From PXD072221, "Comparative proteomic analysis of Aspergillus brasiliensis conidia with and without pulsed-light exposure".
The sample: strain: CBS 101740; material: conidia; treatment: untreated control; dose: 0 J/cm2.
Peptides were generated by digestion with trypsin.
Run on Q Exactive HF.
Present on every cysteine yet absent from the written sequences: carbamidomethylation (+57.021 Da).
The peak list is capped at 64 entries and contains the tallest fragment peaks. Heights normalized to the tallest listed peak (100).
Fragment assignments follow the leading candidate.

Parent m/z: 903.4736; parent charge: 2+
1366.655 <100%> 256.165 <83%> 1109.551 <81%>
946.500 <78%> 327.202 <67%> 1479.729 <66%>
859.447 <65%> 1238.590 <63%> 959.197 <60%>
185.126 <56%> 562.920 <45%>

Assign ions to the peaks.
y8 (859.447), y9 +S (946.500), y10 +Y (1109.551), y11 +E (1238.590), y12 +Q (1366.655), y13 +L (1479.729), b2 +AI (185.126), b3 +A (256.165), b4 +A (327.202)

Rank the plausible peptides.
AIAALQEYSANEATVVR
How sure: secure, 99%

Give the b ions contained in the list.
b2, b3 and b4.

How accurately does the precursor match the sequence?
Taking 903.4732 as the calculated m/z, the error equals +0.4 ppm.

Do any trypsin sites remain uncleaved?
Missed cleavages: none.